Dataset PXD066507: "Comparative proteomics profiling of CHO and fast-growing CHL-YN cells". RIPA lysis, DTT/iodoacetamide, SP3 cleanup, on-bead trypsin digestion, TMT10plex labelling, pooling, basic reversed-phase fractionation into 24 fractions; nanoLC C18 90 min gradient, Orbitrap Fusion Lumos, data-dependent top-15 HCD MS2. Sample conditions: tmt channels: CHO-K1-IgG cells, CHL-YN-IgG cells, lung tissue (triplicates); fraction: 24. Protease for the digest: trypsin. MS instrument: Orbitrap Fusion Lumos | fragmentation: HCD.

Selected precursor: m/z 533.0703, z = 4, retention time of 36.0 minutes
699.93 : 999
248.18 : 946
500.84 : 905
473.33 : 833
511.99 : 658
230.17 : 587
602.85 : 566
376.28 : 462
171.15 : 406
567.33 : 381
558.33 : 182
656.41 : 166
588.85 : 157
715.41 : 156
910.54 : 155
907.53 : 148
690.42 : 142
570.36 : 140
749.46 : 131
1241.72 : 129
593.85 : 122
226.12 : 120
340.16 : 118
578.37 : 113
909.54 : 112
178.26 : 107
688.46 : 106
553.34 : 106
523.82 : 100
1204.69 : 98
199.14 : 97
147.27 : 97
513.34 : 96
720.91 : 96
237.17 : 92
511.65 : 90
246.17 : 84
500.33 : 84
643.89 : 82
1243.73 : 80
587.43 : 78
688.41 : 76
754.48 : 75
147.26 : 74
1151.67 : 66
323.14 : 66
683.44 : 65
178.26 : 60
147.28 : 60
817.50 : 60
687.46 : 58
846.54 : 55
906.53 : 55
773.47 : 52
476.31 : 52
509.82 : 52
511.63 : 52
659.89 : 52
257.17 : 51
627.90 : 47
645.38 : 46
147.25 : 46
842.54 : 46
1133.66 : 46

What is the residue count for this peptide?
Residues: 14.

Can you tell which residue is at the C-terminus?
Lysine, K.

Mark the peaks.
intact tag (230.17), y2++ (237.17), internal PQN (340.16), y1 (376.28), y2 (473.33), b6++ (523.82), b7-H2O++ (558.33), b7++ (567.33), b1 (587.43), b8-H2O++ (593.85), b8++ (602.85), b10++ (715.41), b7 (1133.66), b8 (1204.69)

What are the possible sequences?
[TMT6plex]-K[TMT6plex]PTSSSSAPQNIPK[TMT6plex]
Posterior probability: 0.99

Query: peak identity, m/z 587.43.
The ion observed at m/z 587.43 is b1. It represents the first residue (K), charge 1+.

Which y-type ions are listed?
y1 and y2.

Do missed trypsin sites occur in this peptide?
There are none.

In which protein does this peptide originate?
Enhancer of mRNA-decapping protein 3 (Edc3, G3HEH3), residues 106 to 119.